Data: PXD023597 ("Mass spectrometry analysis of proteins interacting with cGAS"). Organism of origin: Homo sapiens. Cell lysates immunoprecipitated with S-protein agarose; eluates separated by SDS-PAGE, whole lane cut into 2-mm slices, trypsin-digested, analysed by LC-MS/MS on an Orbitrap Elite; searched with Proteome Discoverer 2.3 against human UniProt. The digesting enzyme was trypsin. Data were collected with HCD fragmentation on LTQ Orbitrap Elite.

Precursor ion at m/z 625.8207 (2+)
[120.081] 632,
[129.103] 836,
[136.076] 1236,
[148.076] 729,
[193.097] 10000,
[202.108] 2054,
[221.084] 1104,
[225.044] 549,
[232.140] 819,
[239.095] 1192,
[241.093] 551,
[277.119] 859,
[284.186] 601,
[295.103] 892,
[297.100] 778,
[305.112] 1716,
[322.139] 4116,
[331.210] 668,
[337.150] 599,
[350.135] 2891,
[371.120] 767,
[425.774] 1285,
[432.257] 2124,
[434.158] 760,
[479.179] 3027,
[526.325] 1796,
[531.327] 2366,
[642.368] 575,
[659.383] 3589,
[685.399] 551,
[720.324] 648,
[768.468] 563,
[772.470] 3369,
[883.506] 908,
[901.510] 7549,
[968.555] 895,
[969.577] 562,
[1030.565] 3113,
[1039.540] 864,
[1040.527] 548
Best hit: [+57.0215]-YEELQVTVGR, likely, 80%
Measured neutral mass: 1249.627 Da
Explained peaks: imm(Y) 136.076, a1 193.097, y2 232.140, a2 322.139, y3 331.210, b2 350.135, y4 432.257, b3 479.179, y5 531.327, y6 659.383, b5 720.324, y7 772.470, y8-H2O 883.506, y8 901.510, y9 1030.565